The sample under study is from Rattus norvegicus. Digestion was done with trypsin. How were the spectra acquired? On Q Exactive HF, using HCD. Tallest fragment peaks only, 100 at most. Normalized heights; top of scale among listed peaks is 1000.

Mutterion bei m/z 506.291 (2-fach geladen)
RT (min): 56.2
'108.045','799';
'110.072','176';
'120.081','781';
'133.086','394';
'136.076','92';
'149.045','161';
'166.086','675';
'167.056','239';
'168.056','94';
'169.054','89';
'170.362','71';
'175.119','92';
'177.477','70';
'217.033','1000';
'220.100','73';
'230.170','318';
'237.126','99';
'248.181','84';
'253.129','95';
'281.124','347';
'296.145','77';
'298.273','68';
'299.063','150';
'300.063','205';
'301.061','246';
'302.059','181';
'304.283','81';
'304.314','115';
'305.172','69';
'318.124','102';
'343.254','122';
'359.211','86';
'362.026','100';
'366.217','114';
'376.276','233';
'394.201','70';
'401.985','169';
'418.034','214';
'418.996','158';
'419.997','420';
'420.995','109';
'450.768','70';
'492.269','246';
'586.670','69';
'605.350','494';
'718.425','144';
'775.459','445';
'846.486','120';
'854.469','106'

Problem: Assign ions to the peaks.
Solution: 166.086 -> y1, 237.126 -> y2, 492.269 -> b2, 605.350 -> b3, 718.425 -> b4, 775.459 -> b5, 846.486 -> b6, 120.081 -> immonium F, 230.170 -> tag ion

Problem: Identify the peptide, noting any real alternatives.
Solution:
  [+229.1629]-DFLLGAF	95%